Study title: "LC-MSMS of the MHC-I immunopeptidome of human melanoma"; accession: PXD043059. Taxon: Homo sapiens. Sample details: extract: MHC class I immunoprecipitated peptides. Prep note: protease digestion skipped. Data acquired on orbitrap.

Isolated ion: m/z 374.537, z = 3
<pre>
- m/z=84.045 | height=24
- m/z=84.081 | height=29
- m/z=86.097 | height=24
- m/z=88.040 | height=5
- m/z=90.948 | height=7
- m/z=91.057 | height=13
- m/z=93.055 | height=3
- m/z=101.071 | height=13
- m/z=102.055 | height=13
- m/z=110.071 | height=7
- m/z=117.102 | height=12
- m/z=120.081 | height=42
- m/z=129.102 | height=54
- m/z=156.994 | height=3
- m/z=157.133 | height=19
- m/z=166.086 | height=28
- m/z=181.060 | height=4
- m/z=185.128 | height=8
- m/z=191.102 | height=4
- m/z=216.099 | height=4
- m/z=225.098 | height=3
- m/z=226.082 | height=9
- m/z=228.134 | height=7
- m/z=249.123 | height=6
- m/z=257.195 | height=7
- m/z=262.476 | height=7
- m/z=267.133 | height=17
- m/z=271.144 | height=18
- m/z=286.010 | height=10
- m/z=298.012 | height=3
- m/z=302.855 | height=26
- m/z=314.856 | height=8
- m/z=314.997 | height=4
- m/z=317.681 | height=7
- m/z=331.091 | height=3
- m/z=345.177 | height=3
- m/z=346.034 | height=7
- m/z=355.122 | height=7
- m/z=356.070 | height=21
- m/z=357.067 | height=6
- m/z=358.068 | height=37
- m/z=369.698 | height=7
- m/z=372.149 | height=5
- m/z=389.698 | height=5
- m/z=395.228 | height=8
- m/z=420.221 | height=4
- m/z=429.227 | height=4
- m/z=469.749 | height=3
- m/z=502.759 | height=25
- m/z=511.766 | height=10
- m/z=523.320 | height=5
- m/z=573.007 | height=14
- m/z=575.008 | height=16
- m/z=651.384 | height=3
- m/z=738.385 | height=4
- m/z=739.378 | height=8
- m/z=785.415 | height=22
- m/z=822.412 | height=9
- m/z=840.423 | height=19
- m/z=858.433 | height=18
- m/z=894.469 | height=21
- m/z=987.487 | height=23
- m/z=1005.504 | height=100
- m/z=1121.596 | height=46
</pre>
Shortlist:
* VQNEQKKTF (confidence 0.99)
Elemental formula: C49H80N14O16 | Calculated monoisotopic mass: 1120.5877 Da | Matched intensity: 45% | Bond coverage: 7 of 8 | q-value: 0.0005 | From protein: Protein TASOR 2 (TASOR2, Q5VWN6) | Organism: Homo sapiens | Observed mass: 1120.589 Da
Peak labels: y1 (166.086); y2 (267.133); y3 (395.228); y4 (523.320); y5 (651.384); y7 (894.469); y8^2 (511.766); b2 (228.134); y2-18 (249.123); y5-17^2 (317.681); y8-17 (1005.504); y8-18^2 (502.759); b8-18^2 (469.749); p (1121.596); QNE internal (372.149); Imm-E-18 (84.045); Imm-K-17 (84.081); Imm-Q (101.071); Imm-E (102.055); Imm-F (120.081)